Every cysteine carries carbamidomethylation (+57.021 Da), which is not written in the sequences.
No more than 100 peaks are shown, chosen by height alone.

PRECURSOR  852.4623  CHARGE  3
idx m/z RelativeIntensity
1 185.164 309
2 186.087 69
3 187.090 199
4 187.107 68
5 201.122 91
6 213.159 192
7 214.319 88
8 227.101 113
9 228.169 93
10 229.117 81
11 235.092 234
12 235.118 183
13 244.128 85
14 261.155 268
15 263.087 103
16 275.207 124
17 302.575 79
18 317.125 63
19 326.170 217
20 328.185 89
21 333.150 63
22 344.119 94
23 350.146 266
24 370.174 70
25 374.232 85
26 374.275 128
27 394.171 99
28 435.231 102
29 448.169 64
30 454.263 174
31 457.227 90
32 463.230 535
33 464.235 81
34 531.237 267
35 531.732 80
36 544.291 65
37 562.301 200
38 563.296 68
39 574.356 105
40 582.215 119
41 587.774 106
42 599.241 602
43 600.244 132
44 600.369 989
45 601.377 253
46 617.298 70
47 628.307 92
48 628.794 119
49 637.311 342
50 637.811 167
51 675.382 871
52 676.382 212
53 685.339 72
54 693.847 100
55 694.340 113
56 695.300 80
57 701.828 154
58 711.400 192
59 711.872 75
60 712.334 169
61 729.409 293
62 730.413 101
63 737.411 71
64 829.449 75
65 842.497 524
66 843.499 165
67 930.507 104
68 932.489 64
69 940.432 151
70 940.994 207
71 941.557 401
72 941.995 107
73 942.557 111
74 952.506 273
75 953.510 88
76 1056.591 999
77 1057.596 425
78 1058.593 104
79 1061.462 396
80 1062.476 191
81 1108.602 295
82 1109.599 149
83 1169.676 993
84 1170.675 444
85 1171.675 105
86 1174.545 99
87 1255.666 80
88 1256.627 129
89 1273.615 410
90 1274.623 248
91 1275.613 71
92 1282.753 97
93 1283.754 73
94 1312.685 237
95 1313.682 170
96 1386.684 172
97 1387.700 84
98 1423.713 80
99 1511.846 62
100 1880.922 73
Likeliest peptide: VLPHDIPGTNNDIIDVLEPEVKK
ID confidence: 0.99
PTMs: none; Chemical formula: C114H187N29O37; Calculated mass: 2554.3643 Da; Precursor mass error: +0.3 ppm; Share of listed intensity explained: 70%; Cleavages seen: 15 of 22; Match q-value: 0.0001; Order taken from the database: V1-L2, P3-D5, P7-G8, N11-D12, P19-E20
Peaks accounted for:
y2: 275.207
y3: 374.275
y5: 600.369
y6: 729.409
y7: 842.497
y8: 941.557
y9: 1056.591
y10: 1169.676
y11: 1282.753
y13: 1511.846
y17^2+: 940.994
b2: 213.159
b5: 562.301
b6: 675.382
b8: 829.449
b9: 930.507
b12: 1273.615
b12^2+: 637.311
b13: 1386.684
b13^2+: 693.847
y6-H2O: 711.400
y17-NH3^2+: 932.489
b5-H2O: 544.291
b12-H2O^2+: 628.307
b12-NH3^2+: 628.794
b13-NH3^2+: 685.339
a2: 185.164
int. DI-CO: 201.122
int. EP: 227.101
int. VK: 228.169
int. DI: 229.117
int. PH: 235.118
int. DIP: 326.170
int. IDV: 328.185
int. NND: 344.119
int. PHD: 350.146
int. PGTN: 370.174
int. PEVK: 454.263
int. DIID: 457.227
int. LPHD: 463.230
int. PGTNND: 599.241
int. LPHD 13C: 464.235
int. PGTNND 13C: 600.244
y5 13C: 601.377
b12^2+ 13C: 637.811
b6 13C: 676.382
y6 13C: 730.413
y7 13C: 843.499
y8 13C: 942.557
y9 13C: 1057.596
y9 13C2: 1058.593
y10 13C: 1170.675
y10 13C2: 1171.675
b12 13C: 1274.623
y11 13C: 1283.754

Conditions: Organism(s): Aspergillus brasiliensis CBS 101740. Sample details: strain: CBS 101740; material: conidia; treatment: untreated control; dose: 0 J/cm2. The sample was digested using trypsin. The experiment used Q Exactive HF as its mass spectrometer.